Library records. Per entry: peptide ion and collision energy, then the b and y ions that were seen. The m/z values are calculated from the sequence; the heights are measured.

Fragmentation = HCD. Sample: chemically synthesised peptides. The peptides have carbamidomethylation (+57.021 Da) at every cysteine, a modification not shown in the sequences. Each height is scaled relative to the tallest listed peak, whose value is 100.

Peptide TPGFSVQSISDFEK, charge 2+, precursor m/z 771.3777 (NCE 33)
147.113 41 y1
199.108 52 b2
256.129 63 b3
276.155 26 y2
403.198 30 b4
423.224 53 y3
477.232 2 y8++
490.230 13 b5
538.251 25 y4
570.283 2 y10++
589.298 11 b6
625.283 76 y5
643.817 2 y11++
672.328 2 y12++
717.357 15 b7
720.854 92 y13++
738.367 29 y6
804.389 8 b8
825.399 83 y7
917.473 8 b9
953.457 60 y8
1052.526 48 y9
1119.532 11 b11
1139.558 100 y10
1266.600 3 b12
1286.626 27 y11
1343.648 58 y12
1395.643 1 b13
1440.701 3 y13

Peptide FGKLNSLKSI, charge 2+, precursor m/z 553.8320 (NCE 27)
132.102 14 y1
205.097 8 b2
219.134 100 y2
333.192 17 b3
347.229 46 y3
444.769 28 b8++
446.276 40 b4
451.787 40 y8++
460.313 9 y4
480.298 40 y9++
488.285 95 b9++
547.345 19 y5
560.319 21 b5
647.351 18 b6
661.388 38 y6
760.435 93 b7
774.472 47 y7
888.530 57 b8
902.567 11 y8

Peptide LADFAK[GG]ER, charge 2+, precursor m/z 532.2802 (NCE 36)
175.119 20 y1
185.128 25 b2
300.155 22 b3
304.162 10 y2
309.172 1 y4++
382.706 5 y5++
447.224 1 b4
546.299 30 y3
617.337 60 y4
764.405 65 y5
879.432 100 y6
950.469 54 y7

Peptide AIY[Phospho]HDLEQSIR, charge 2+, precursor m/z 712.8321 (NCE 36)
175.119 58 y1
185.128 31 b2
288.203 7 y2
375.235 14 y3
428.158 27 b3
499.257 58 y8++
503.294 24 y4
620.772 58 y9++
632.336 30 y5
677.314 13 y10++
680.244 26 b5
745.420 53 y6
793.328 18 b6
860.447 100 y7
922.371 5 b7
997.506 59 y8
1240.536 16 y9

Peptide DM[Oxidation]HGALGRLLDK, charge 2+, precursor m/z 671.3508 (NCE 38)
147.113 13 y1
262.140 14 y2
263.070 5 b2
375.224 5 y3
400.129 9 b3
427.701 5 b8++
457.150 8 b4
471.790 2 y9++
484.243 2 b9++
488.308 4 y4
528.187 7 b5
540.320 55 y10++
598.298 3 b11++
613.837 4 y11++
641.271 2 b6
644.409 2 y5
701.430 22 y6
885.552 26 y8
942.573 100 y9
1079.632 17 y10

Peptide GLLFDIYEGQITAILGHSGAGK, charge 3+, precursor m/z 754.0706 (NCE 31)
147.113 13 y1
171.113 70 b2
204.134 14 y2
275.171 6 y3
284.197 90 b3
332.193 15 y4
363.698 2 y8++
419.225 32 y5
420.240 8 y9++
431.265 5 b4
506.283 6 y11++
546.292 15 b5
556.284 24 y6
562.825 7 y12++
613.305 85 y7
626.854 4 y13++
655.365 29 y14++
659.376 7 b6
719.886 24 y15++
726.389 80 y8
801.418 58 y16++
822.440 4 b7
839.473 44 y9
857.960 20 y17++
910.510 49 y10
915.473 29 y18++
921.493 3 b17++
951.482 2 b8
989.007 29 y19++
1011.558 100 y11
1045.549 5 y20++
1124.642 43 y12
1136.562 2 b10
1252.701 9 y13
1309.722 38 y14
1421.731 3 b13
1438.765 16 y15
1601.828 8 y16

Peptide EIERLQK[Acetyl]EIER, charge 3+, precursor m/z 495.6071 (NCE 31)
175.119 30 y1
209.126 1 y3++
243.134 5 b2
304.162 19 y2
358.701 7 y5++
417.246 47 y3
422.730 1 y6++
528.278 18 b4
546.288 69 y4
557.322 29 y8++
621.844 100 y9++
641.362 4 b5
678.386 18 y10++
716.394 47 y5
844.452 9 y6
957.536 3 y7
1068.568 3 b8

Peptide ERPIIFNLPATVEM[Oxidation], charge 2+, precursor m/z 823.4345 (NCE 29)
166.053 32 y1
295.096 39 y2
394.164 13 y3
435.745 8 b7++
492.287 9 b8++
495.212 9 y4
609.372 20 b5
663.302 47 y6
870.483 18 b7
983.567 100 b8
1151.657 21 b10
1252.705 19 b11
1351.773 32 b12
1480.816 16 b13

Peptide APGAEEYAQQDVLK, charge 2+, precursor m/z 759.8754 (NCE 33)
147.113 32 y1
169.097 25 b2
226.119 68 b3
260.197 37 y2
297.156 30 b4
359.265 16 y3
426.198 20 b5
474.292 15 y4
555.241 13 b6
602.351 18 y5
718.304 22 b7
724.357 100 y13++
730.409 19 y6
789.341 12 b8
801.446 50 y7
917.400 10 b9
964.510 52 y8
1045.458 3 b10
1093.552 40 y9
1160.485 16 b11
1222.595 42 y10
1259.554 5 b12
1293.632 16 y11
1350.654 49 y12
1372.638 2 b13
1447.706 4 y13

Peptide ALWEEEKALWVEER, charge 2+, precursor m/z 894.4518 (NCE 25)
175.119 11 y1
185.128 3 b2
304.162 31 y2
371.208 10 b3
433.204 23 y3
500.250 12 b4
532.273 19 y4
629.293 15 b5
644.830 8 y10++
709.352 20 y11++
718.352 38 y5
758.336 17 b6
802.391 100 y12++
831.436 30 y6
858.933 11 y13++
886.430 11 b7
902.473 59 y7
957.468 24 b8
1030.568 26 y8
1070.552 21 b9
1159.611 28 y9
1256.631 9 b10
1288.653 26 y10
1355.699 7 b11
1417.696 18 y11
1484.742 10 b12
1603.775 3 y12
1613.785 6 b13

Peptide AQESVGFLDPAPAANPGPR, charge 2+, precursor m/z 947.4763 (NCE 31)
175.119 1 y1
200.103 17 b2
272.172 1 y2
329.146 8 b3
416.178 4 b4
426.246 12 y4
515.246 2 b5
540.289 5 y5
572.267 2 b6
611.326 2 y6
682.363 1 y7
719.336 2 b7
779.416 16 y8
850.453 3 y9
947.506 100 y10
1062.533 19 y11
1175.617 11 y12
1322.685 4 y13
1379.707 18 y14
1478.775 2 y15
1565.807 2 y16

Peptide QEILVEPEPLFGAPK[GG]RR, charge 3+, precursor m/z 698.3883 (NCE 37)
175.119 12 y1
258.108 25 b2
331.220 1 y2
335.709 2 y4++
371.193 16 b3
399.738 3 y6++
473.272 4 y7++
484.277 1 b4
529.815 1 y8++
578.341 70 y9++
642.862 5 y10++
670.411 4 y4
691.389 100 y11++
755.910 23 y12++
798.469 5 y6
805.444 34 y13++
861.986 29 y14++
918.528 19 y15++
945.538 3 y7
983.049 3 y16++
1155.675 7 y9
1284.717 1 y10
1381.770 3 y11

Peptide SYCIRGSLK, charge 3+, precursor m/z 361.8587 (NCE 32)
147.113 100 y1
251.103 6 b2
260.197 11 y2
280.679 3 y5++
337.221 14 y6++
404.250 8 y4
417.237 67 y7++
498.768 14 y8++
560.352 11 y5
673.436 19 y6
737.340 11 b6
833.466 19 y7

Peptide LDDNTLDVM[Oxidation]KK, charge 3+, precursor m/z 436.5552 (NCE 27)
147.113 6 y1
229.118 11 b2
261.159 4 y4++
275.208 5 y2
318.673 3 y5++
422.243 7 y3
425.739 6 y7++
458.188 2 b4
482.760 16 y8++
521.312 13 y4
540.274 32 y9++
559.236 12 b5
597.787 100 y10++
636.339 46 y5
749.423 17 y6
850.470 14 y7
964.513 3 y8